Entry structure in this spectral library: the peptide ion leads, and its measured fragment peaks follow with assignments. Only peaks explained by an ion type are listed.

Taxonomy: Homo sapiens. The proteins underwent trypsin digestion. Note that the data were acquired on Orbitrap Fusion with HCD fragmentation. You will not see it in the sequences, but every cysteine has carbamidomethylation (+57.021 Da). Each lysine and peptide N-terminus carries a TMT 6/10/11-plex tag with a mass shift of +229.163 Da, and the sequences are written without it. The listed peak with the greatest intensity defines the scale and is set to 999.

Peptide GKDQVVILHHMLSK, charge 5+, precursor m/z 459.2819
844.49 <172> "y5"
724.95 <27> "b9^2"
707.43 <276> "y4"
656.42 <53> "b8^2"
653.89 <59> "y9^2"
647.91 <17> "b8-NH3^2"
604.36 <100> "y8^2"
599.88 <77> "b7^2"
576.39 <261> "y3"
547.82 <40> "y7^2"
543.34 <149> "b6^2"
501.29 <37> "internal ILHH"
493.80 <370> "b5^2"
491.28 <127> "y6^2"
485.29 <30> "b5-NH3^2"
482.27 <18> "y6-H2O^2"
463.31 <329> "y2"
444.27 <999> "b4^2"
422.75 <148> "y5^2"
388.21 <27> "internal LHH"
380.24 <865> "b3^2"
376.28 <231> "y1"
364.23 <106> "internal ILH"
322.73 <62> "b2^2"
275.12 <71> "internal HH"
269.11 <67> "internal HM"
251.15 <64> "internal LH"
247.13 <43> "internal HH-CO"
241.11 <20> "internal HM-CO"
230.17 <171> "cleaved tag"
223.15 <36> "y2-H2O^2"
213.16 <23> "internal VI"
185.16 <21> "internal VI-CO"
Confidence: 99%